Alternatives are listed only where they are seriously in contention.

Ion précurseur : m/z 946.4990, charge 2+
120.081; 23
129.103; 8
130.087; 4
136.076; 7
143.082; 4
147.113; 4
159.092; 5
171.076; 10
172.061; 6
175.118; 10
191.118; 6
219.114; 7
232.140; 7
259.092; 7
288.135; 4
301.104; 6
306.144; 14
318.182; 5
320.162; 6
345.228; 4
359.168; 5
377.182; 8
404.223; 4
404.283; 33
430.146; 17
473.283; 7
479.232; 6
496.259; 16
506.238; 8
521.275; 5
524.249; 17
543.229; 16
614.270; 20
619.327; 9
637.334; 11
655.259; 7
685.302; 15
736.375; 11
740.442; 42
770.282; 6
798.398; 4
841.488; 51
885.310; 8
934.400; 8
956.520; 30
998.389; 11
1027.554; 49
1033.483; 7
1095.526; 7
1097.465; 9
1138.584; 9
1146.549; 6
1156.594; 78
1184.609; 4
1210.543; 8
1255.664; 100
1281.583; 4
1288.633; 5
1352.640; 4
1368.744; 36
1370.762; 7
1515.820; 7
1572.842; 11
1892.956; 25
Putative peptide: AFTGFIVEADTPGIQIGR
Estimated confidence: 99%
Mods: none; Monoisotopic mass: 1890.9840 Da; Mass error: -0.3 ppm; From protein: Medium-chain specific acyl-CoA dehydrogenase, mitochondrial (ACADM, P11310); Observed mass: 1890.983 Da; Order taken from the database: A1-F2, P12-I14
What each peak is:
120.081; 23 [imm(F)]
129.103; 8 [none]
130.087; 4 [none]
136.076; 7 [none]
143.082; 4 [none]
147.113; 4 [none]
159.092; 5 [none]
171.076; 10 [none]
172.061; 6 [none]
175.118; 10 [y1]
191.118; 6 [a2]
219.114; 7 [b2]
232.140; 7 [y2]
259.092; 7 [none]
288.135; 4 [int FTG-H2O]
301.104; 6 [none]
306.144; 14 [int FTG]
318.182; 5 [int GFI]
320.162; 6 [b3]
345.228; 4 [y3]
359.168; 5 [b4-H2O]
377.182; 8 [b4]
404.223; 4 [none]
404.283; 33 [none]
430.146; 17 [none]
473.283; 7 [y4]
479.232; 6 [none]
496.259; 16 [a5]
506.238; 8 [b5-H2O]
521.275; 5 [none]
524.249; 17 [b5]
543.229; 16 [none]
614.270; 20 [none]
619.327; 9 [b6-H2O]
637.334; 11 [b6]
655.259; 7 [none]
685.302; 15 [none]
736.375; 11 [none]
740.442; 42 [y7]
770.282; 6 [none]
798.398; 4 [none]
841.488; 51 [y8]
885.310; 8 [none]
934.400; 8 [none]
956.520; 30 [y9]
998.389; 11 [none]
1027.554; 49 [y10]
1033.483; 7 [none]
1095.526; 7 [none]
1097.465; 9 [none]
1138.584; 9 [y11-H2O]
1146.549; 6 [none]
1156.594; 78 [y11]
1184.609; 4 [none]
1210.543; 8 [none]
1255.664; 100 [y12]
1281.583; 4 [none]
1288.633; 5 [b13-H2O]
1352.640; 4 [none]
1368.744; 36 [y13]
1370.762; 7 [none]
1515.820; 7 [y14]
1572.842; 11 [y15]
1892.956; 25 [none]

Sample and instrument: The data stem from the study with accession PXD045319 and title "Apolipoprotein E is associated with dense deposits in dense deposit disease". This sample is of Homo sapiens origin. Sample conditions: material: laser-microdissected glomeruli (FFPE kidney biopsy). Enzyme used for proteolysis: trypsin.